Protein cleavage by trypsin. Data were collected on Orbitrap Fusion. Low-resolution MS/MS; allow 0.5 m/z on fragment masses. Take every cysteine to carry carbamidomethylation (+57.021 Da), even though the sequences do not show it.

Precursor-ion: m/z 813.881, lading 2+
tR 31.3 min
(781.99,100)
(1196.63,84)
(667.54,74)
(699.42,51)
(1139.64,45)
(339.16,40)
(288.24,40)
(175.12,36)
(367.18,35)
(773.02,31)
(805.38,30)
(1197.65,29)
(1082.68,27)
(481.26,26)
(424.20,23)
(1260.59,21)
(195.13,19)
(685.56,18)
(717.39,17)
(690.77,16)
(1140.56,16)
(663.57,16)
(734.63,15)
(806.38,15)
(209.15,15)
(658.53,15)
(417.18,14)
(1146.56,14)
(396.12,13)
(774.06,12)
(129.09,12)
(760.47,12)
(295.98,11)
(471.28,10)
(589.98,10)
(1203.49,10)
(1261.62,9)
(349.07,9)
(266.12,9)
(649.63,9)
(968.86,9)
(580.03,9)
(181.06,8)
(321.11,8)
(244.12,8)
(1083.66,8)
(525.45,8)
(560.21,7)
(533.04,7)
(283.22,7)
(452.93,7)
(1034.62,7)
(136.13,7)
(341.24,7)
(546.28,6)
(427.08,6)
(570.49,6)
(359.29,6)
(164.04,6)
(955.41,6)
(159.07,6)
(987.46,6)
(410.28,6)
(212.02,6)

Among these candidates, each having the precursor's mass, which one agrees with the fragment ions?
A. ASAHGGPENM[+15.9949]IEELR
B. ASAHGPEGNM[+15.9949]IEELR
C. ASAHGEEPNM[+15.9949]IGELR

Pick A, ASAHGGPENM[+15.9949]IEELR. Totals of matched b and y ions: 16 for A, 13 for B and 11 for C.

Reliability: secure
Explained peaks: 159.07 [b2], 175.12 [y1], 212.02 [b3-H2O], 288.24 [y2], 339.16 [a4], 349.07 [b4-H2O], 367.18 [b4], 396.12 [a5], 417.18 [y3], 424.20 [b5], 481.26 [b6], 525.45 [y8++], 546.28 [y4], 560.21 [b7-H2O], 699.42 [y12++], 806.38 [y6], 1146.56 [y9], 1203.49 [y10], 1260.59 [y11], 1261.62 [y11 isotope]